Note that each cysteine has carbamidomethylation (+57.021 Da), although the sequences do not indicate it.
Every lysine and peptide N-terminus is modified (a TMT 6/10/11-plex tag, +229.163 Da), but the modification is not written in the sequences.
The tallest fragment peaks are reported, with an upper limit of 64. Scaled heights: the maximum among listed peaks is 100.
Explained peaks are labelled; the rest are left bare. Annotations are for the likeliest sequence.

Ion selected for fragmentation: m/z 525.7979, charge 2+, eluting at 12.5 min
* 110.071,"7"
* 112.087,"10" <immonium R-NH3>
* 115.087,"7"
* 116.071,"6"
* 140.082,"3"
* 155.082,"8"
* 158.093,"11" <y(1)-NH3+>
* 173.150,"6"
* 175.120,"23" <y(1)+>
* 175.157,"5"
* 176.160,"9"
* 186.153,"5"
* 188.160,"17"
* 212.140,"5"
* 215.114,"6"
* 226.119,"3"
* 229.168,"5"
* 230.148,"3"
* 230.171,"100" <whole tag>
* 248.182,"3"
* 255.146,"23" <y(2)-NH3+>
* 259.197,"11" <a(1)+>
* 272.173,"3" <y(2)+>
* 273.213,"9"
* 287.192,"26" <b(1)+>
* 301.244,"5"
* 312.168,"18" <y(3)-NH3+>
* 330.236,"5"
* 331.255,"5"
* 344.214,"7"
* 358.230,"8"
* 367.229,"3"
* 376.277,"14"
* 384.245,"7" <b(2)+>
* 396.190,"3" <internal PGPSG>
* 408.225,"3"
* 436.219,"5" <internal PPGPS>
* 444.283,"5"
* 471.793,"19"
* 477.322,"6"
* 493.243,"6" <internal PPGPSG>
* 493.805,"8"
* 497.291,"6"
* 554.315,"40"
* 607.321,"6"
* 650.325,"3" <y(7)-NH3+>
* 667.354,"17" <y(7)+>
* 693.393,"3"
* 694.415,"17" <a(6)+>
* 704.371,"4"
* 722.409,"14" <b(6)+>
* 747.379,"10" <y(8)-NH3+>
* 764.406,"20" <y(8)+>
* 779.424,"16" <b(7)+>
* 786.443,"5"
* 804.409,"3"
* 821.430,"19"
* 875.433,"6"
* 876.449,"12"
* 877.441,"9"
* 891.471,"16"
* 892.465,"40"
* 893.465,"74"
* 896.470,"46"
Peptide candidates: {"GPPGPSGPR": "secure"}
Modifications: only the fixed ones | Chemical formula: C43[13C]4H76N13[15N]O13 | Theoretical neutral mass: 1049.5821 Da | Mass error: -0.8 ppm | Share of listed intensity explained: 41% | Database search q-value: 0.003 | Observed mass: 1049.581 Da | Order not shown by the fragments: P3-S6

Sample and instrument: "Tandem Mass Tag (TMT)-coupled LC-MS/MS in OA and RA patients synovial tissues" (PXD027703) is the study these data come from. The sample under study is from Homo sapiens. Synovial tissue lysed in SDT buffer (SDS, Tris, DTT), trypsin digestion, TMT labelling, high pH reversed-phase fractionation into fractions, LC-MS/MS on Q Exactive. Conditions of this sample: run type: fraction series; material: synovial tissue; mixed groups: rheumatoid arthritis pools and osteoarthritis pools; extract: high pH reversed-phase peptide fraction. Peptides were generated by digestion with trypsin. Setup: Q Exactive, HCD.